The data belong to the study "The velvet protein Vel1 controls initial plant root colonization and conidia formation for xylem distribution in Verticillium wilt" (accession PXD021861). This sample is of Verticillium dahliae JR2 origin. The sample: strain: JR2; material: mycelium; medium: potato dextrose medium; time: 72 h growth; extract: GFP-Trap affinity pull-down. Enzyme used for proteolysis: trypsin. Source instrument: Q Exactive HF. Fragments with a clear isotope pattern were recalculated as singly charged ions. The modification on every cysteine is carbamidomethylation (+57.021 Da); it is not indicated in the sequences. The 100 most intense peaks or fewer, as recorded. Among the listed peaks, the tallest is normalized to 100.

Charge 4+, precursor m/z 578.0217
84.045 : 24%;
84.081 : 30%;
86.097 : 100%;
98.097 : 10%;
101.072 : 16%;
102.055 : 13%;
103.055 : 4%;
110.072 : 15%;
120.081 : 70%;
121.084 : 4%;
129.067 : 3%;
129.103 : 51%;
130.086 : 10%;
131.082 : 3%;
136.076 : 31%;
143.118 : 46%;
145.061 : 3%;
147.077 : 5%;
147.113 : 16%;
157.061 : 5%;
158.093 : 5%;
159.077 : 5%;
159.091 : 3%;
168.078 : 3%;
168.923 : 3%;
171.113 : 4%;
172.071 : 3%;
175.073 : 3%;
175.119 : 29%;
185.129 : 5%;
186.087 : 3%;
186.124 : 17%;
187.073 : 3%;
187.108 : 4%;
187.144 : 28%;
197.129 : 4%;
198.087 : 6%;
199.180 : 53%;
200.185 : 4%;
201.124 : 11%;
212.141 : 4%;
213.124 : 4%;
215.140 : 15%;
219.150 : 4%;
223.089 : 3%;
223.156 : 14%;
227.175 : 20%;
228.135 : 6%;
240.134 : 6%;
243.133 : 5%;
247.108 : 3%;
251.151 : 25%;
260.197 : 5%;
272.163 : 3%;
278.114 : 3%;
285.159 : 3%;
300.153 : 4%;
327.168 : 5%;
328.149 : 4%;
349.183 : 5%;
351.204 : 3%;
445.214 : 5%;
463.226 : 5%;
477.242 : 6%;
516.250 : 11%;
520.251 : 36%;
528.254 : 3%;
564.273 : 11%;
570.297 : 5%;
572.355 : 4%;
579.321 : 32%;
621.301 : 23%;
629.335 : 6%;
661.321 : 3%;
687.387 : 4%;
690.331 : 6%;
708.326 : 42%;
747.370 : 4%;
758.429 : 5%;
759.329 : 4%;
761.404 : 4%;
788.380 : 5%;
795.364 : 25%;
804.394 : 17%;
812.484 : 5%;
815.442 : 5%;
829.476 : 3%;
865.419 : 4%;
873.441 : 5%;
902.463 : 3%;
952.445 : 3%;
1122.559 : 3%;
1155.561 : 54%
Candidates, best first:
1. LLEGEDAHLSSSQFSSGSQSSR (0.90)
Mods: none
Formula: C94H149N29O39
Theoretical neutral mass: 2308.0567 Da
Precursor error: +0.4 ppm
Matched intensity: 41%
Bond coverage: 8 of 21
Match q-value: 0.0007
Protein match: Keratin, type I cytoskeletal 14 (KRT14, P02533)
Position in protein: 418-439
Protein's organism: Homo sapiens
Measured neutral mass: 2308.058 Da
Order taken from the database: E3-F14
Fragment matches:
84.05,imm E-H2O
86.10,imm L/I
101.07,imm Q
102.06,imm E
110.07,imm H
120.08,imm F
121.08,imm F isotope
158.09,y_1-NH3
175.12,y_1
199.18,a_2
200.19,a_2 isotope
227.18,b_2
300.15,internal LEG
349.18,y_3
477.24,y_4
564.27,y_5
621.30,y_6
708.33,y_7
795.36,y_8